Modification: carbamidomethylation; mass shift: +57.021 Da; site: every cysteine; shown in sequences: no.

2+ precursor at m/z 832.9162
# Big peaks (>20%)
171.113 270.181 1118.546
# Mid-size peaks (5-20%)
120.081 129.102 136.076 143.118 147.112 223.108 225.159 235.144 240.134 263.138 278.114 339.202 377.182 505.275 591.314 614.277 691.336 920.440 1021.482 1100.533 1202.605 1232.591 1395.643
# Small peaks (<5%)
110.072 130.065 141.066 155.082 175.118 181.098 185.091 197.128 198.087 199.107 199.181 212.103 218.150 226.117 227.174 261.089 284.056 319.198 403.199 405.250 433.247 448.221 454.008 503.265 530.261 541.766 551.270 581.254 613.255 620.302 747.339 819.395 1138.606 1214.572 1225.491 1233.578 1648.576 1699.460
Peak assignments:
- y1-H2O, 129.10
- imm. Y, 136.08
- a2, 143.12
- y1, 147.11
- b2, 171.11
- int(PT-H2O), 181.10
- int(PT), 199.11
- int(NP), 212.10
- y2, 218.15
- int(VY-CO), 235.14
- int(VY), 263.14
- b3, 270.18
- int(YN), 278.11
- y3, 319.20
- int(VYN), 377.18
- a4, 405.25
- b4, 433.25
- y4, 505.28
- b5-NH3, 530.26
- y10-NH3^2, 551.27
- int(PTTQAD), 614.28
- y5, 620.30
- y6, 691.34
- y7, 819.40
- y8, 920.44
- y9, 1021.48
- y10-H2O, 1100.53
- y10, 1118.55
- y11-H2O, 1214.57
- y11, 1232.59
- y12, 1395.64
Candidate: AVVYNPTTQADWTAK 99%
Modified residues: none; Chemical formula: C75H113N19O24; Calculated mass: 1663.8206 Da; Error: -1.6 ppm; Intensity explained: 77%; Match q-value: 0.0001; Protein match: Myosin-10 isoform X1 (myh10, A0A8M3BA62); Taxon: Danio rerio; Observed mass: 1663.818 Da; Residues the ladder does not order: A1-V2

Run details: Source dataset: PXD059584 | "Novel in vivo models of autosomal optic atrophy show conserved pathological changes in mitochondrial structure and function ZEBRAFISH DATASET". The analysed material came from Danio rerio. Experimental condition: material: larval heads. The protease here was trypsin. These spectra were measured on Q Exactive. Peaks come from MaxQuant's processed lists, in which most multiply charged fragments are given as 1+.